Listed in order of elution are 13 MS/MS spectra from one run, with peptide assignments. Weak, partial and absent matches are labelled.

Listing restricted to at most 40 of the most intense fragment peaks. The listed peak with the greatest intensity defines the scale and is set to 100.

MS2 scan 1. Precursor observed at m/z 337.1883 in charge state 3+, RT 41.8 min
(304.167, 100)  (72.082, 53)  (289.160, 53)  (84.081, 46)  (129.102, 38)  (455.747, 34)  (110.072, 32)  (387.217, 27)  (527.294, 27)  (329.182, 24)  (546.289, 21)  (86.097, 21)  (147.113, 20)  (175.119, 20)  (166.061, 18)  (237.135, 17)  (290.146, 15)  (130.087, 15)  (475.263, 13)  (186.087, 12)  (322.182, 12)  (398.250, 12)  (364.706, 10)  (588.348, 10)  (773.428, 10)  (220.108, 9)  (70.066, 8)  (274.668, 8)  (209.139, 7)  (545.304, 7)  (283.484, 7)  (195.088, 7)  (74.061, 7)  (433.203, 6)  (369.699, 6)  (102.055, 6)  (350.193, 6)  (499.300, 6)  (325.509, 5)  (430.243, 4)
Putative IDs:
1. VHGQIK(cam)DR - 75%
2. something else - 25%
Fragment ions: [(304.17, "y7+++"), (72.08, "imm(V)"), (455.75, "y7++"), (110.07, "imm(H)"), (387.22, "y6++"), (86.10, "imm(L/I)"), (175.12, "y1"), (237.14, "b2"), (290.15, "y2"), (475.26, "y3"), (588.35, "y4"), (773.43, "y6"), (209.14, "a2"), (350.19, "y5-NH3++")]

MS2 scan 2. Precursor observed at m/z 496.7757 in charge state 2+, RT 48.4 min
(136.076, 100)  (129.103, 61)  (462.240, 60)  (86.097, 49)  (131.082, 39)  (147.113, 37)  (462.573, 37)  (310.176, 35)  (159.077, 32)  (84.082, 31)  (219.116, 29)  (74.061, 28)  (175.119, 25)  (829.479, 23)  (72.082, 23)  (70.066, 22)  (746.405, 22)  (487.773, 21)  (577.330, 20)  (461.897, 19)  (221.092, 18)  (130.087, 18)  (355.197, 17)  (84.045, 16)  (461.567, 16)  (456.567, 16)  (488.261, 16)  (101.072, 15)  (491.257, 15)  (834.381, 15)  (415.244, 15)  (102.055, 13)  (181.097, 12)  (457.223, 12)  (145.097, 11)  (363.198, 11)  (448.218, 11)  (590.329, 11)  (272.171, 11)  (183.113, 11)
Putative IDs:
1. YGTEK(cam)PLK - 30%
2. YGTE(cam)KPLK - 5%
3. something else - 65%
Fragment ions for the leading candidate: [(136.08, "imm(Y)"), (129.10, "y1-H2O"), (86.10, "imm(L/I)"), (147.11, "y1"), (84.08, "imm(K-NH3)"), (74.06, "imm(T)"), (829.48, "y7"), (70.07, "imm(P)"), (487.77, "prec-H2O++"), (221.09, "b2"), (130.09, "y1-NH3"), (84.05, "imm(E-H2O)"), (488.26, "prec-NH3++"), (415.24, "y7++"), (102.06, "imm(E)")]

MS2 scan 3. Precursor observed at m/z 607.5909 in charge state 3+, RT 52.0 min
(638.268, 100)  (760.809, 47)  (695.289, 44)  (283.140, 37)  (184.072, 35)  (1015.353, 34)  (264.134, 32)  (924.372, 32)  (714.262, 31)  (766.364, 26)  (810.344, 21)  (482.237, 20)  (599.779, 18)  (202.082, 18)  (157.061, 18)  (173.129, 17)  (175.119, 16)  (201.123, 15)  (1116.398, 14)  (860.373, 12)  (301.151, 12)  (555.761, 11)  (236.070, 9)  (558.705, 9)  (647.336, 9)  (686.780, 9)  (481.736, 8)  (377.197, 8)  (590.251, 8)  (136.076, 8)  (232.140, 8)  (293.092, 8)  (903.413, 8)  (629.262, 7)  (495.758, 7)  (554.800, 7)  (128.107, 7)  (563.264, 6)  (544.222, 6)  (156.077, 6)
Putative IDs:
1. (cam)-GSVMNPC(cam)DHPHGGGEGR - 70%
2. something else - 30%
Fragment ions: [(638.27, "y12++"), (760.81, "y14++"), (695.29, "y13++"), (283.14, "b3-H2O"), (184.07, "b2-H2O"), (766.36, "y8"), (810.34, "y15++"), (202.08, "b2"), (175.12, "y1"), (301.15, "b3"), (686.78, "y13-NH3++"), (232.14, "y2"), (903.41, "y9"), (629.26, "y12-H2O++")]

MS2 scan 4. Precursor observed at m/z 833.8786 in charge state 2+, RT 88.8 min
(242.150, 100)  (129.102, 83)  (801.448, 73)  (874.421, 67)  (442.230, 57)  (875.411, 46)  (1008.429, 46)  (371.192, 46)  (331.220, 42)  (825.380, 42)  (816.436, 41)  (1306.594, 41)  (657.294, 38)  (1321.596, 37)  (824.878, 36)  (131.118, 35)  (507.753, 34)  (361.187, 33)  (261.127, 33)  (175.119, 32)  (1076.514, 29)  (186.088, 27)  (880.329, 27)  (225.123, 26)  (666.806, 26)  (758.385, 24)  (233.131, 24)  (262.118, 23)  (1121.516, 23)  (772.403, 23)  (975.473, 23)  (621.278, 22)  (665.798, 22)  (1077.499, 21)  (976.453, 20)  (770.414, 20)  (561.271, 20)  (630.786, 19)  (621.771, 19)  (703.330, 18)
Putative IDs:
1. NFVAEC(cam)EAGKPEM(cam)K - 25%
2. NFVAEC(cam)EAGK(cam)PEMK - 10%
3. NFVAEC(cam)EAGKPE(cam)MK - 5%
4. something else - 60%
Fragment ions for the leading candidate: [(129.10, "y1-H2O"), (825.38, "prec-NH3++"), (1306.59, "y11"), (824.88, "prec-H2O++"), (361.19, "b3"), (666.81, "b12++"), (262.12, "b2"), (561.27, "b5"), (703.33, "y12++")]

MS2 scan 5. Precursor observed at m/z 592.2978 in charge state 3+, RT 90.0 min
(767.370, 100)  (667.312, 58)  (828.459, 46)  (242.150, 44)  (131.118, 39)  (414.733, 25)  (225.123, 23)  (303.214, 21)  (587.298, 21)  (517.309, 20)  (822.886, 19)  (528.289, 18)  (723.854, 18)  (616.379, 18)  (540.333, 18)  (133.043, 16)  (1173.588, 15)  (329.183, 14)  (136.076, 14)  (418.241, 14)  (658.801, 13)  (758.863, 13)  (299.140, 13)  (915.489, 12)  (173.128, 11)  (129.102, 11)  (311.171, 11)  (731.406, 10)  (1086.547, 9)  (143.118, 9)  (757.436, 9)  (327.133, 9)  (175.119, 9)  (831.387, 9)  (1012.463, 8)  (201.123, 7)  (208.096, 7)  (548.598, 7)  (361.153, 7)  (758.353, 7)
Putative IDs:
1. LQSLC(cam)SGNSPDVVDRK - 99%
Fragment ions: [(767.37, "y14++"), (667.31, "y12++"), (828.46, "y7"), (242.15, "b2"), (414.73, "y7++"), (225.12, "b2-NH3"), (303.21, "y2"), (587.30, "y11++"), (517.31, "y4"), (822.89, "y15-NH3++"), (723.85, "y13++"), (616.38, "y5"), (133.04, "imm(C(cam))"), (1173.59, "y11"), (329.18, "b3"), (418.24, "y3"), (658.80, "y12-NH3++"), (758.86, "y14-NH3++"), (915.49, "y8"), (173.13, "int(SL-CO)"), (129.10, "y1-H2O"), (311.17, "b3-H2O"), (731.41, "y6"), (1086.55, "y10"), (201.12, "int(SL)"), (361.15, "int(SLC(cam))")]

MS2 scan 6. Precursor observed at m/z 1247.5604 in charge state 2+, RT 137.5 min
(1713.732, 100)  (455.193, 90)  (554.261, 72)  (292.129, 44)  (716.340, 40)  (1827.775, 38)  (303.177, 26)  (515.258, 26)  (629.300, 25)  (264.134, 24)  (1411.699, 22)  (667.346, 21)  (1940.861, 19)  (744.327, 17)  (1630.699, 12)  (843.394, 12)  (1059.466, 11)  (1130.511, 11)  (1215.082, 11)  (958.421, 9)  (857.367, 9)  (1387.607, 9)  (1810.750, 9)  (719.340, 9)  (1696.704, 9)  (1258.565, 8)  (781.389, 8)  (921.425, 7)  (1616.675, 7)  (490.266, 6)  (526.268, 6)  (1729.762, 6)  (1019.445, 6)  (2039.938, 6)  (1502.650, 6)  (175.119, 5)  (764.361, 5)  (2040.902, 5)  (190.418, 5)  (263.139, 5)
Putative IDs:
1. (cam)-AYYVLNPNDEQATDVDNPDQR - 70%
2. something else - 30%
Fragment ions: [(1713.73, "y15"), (455.19, "b3"), (554.26, "b4"), (292.13, "b2"), (1827.78, "y16"), (303.18, "y2"), (515.26, "y4"), (629.30, "y5"), (264.13, "a2"), (667.35, "b5"), (1940.86, "y17"), (744.33, "y6"), (843.39, "y7"), (1059.47, "y9"), (1130.51, "y10"), (958.42, "y8"), (857.37, "y15++"), (1387.61, "y12"), (1810.75, "y16-NH3"), (1696.70, "y15-NH3"), (1258.57, "y11"), (781.39, "b6"), (1616.68, "y14"), (490.27, "int(YVLN)"), (526.27, "a4"), (2039.94, "y18"), (175.12, "y1"), (764.36, "b6-NH3"), (263.14, "int(YV)")]

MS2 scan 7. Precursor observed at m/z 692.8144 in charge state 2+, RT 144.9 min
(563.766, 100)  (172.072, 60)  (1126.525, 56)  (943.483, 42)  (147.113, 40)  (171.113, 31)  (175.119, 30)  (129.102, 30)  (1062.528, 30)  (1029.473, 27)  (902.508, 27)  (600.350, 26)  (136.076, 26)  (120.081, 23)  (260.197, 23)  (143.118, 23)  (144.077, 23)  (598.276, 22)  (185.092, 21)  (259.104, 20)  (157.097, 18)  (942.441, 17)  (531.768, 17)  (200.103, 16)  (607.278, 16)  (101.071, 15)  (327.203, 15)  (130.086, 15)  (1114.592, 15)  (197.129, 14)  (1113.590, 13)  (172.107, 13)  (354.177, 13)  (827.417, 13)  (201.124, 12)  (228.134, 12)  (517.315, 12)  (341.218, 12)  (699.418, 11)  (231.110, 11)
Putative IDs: none found

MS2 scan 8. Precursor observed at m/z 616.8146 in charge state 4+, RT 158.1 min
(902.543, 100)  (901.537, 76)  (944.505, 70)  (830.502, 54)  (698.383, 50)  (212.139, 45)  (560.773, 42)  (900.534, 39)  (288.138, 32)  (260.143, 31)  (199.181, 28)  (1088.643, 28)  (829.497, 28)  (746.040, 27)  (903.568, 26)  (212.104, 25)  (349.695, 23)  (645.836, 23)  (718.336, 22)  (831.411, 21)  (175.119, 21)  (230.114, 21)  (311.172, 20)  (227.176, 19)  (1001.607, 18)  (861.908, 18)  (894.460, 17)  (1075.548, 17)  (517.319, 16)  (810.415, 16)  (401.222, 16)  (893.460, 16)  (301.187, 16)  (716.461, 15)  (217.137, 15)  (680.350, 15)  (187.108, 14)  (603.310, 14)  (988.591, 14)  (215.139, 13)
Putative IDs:
1. INPGLFVFDKPDPNRQEFSDK at M+1 - 55%
2. something else - 45%
Fragment ions: [(560.77, "y9++"), (746.04, "y19+++"), (861.91, "y14++")]

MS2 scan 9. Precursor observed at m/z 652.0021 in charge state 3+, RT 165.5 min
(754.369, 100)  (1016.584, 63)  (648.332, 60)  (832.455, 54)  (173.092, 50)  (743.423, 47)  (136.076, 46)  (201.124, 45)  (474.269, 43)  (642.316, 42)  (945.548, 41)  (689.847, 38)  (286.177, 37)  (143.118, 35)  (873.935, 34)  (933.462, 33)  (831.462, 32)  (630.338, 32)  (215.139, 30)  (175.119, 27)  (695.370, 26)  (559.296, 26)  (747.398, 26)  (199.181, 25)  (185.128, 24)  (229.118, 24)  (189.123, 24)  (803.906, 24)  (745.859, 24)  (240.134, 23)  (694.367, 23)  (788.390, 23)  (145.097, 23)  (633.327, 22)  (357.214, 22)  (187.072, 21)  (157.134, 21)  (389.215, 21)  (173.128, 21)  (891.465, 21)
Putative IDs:
1. RYPAAALFEGEVGDVTTR at M+2 - 90%
Fragment ions: [(648.33, "y6"), (743.42, "b7"), (136.08, "imm(Y)"), (933.46, "y9"), (630.34, "b6"), (175.12, "y1"), (559.30, "b5"), (747.40, "y7"), (240.13, "int(PAA)"), (788.39, "b15++")]

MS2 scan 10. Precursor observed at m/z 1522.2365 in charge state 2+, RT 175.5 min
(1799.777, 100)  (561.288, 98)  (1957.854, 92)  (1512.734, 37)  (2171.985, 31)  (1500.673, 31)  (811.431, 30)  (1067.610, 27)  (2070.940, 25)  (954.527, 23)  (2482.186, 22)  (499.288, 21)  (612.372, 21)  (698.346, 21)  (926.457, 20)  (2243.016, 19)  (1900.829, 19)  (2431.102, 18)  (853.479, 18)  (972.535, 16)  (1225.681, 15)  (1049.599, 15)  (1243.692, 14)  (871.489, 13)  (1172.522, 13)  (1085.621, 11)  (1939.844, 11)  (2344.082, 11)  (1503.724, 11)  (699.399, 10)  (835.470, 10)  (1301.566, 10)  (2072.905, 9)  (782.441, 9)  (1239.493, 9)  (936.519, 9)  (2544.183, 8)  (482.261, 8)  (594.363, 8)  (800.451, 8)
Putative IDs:
1. GLTQVLSTATLGTPSDAQEMDDLHPSTEK at M+1 - 99%
Fragment ions: [(1799.78, "y16"), (561.29, "y5"), (1957.85, "y18"), (1512.73, "prec-H2O++"), (2171.99, "y20"), (1500.67, "y13"), (811.43, "y7"), (1067.61, "b11-H2O"), (2070.94, "y19"), (954.53, "b10-H2O"), (2482.19, "b24"), (499.29, "b5"), (612.37, "b6"), (698.35, "y6"), (926.46, "y8"), (2243.02, "y21"), (1900.83, "y17"), (2431.10, "y23"), (853.48, "b9-H2O"), (972.54, "b10"), (1225.68, "b13-H2O"), (1243.69, "b13"), (871.49, "b9"), (1172.52, "y10"), (1085.62, "b11"), (1939.84, "y18-H2O"), (2344.08, "y22"), (699.40, "b7"), (1301.57, "y11"), (782.44, "b8-H2O"), (2544.18, "y24"), (482.26, "b5-NH3"), (594.36, "b6-H2O"), (800.45, "b8")]

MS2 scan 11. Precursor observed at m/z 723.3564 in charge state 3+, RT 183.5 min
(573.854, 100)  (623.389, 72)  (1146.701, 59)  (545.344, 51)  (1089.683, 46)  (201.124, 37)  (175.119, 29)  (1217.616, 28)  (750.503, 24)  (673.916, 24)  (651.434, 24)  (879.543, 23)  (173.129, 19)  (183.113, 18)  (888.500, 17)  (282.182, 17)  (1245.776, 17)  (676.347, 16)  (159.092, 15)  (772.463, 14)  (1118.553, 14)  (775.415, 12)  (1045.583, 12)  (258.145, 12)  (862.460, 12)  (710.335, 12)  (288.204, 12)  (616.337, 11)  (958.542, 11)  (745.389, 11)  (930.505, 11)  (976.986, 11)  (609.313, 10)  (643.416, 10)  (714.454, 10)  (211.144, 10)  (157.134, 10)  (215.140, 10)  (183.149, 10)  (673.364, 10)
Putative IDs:
1. SGADDYLTKPFDLEELQAR - 90%
Fragment ions: [(175.12, "y1"), (1217.62, "y10"), (616.34, "y5"), (745.39, "y6"), (976.99, "y16++"), (609.31, "y10++"), (673.36, "y11++")]

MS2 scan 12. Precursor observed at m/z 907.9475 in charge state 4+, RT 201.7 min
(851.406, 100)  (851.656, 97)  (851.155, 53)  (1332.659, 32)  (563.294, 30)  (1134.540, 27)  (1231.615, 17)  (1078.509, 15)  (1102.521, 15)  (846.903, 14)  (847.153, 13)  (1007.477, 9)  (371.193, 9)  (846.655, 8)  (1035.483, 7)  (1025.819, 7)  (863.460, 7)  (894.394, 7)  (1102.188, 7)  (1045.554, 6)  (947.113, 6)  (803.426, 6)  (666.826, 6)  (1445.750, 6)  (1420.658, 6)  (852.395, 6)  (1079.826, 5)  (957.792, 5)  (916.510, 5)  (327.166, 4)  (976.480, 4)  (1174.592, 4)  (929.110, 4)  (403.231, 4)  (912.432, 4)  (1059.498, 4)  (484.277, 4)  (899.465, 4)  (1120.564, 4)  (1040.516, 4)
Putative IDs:
1. LIPAGTGFSGFEEELQKEAGPHPDILSEDPAGYR at M+1 - 90%
Fragment ions: [(851.41, "y32++++ isotope"), (851.66, "y32++++ 2nd isotope"), (851.16, "y32++++"), (1332.66, "y12"), (563.29, "y5"), (1134.54, "y32+++"), (1102.52, "y31+++ isotope"), (1007.48, "y9"), (371.19, "int(ELQ)"), (1025.82, "y28+++"), (894.39, "y8"), (1102.19, "y31+++"), (666.83, "y12++"), (957.79, "y26+++"), (327.17, "int(PAGT)"), (976.48, "y18++"), (912.43, "y17++"), (1059.50, "y29+++"), (1120.56, "y10"), (1040.52, "y19++")]

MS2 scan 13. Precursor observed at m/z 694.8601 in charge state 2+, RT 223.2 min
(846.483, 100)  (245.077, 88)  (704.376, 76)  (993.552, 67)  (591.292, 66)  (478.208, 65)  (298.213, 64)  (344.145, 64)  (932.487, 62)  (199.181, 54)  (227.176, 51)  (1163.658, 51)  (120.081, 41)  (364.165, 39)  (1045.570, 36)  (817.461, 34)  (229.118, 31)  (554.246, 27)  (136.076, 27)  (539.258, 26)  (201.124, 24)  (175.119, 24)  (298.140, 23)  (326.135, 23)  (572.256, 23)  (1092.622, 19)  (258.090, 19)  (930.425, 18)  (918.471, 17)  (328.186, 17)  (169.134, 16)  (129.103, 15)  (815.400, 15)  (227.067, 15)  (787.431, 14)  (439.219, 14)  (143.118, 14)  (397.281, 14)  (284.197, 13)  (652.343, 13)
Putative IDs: unidentified

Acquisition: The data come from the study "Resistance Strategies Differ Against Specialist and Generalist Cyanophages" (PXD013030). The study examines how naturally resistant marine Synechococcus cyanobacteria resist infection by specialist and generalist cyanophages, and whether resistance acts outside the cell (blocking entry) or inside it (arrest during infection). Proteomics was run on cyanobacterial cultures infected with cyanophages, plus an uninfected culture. Recorded for this sample: organism: Synechococcus; treatment: cyanophage infection. Digestion enzyme: trypsin. MS instrument: Q Exactive | fragmentation: HCD.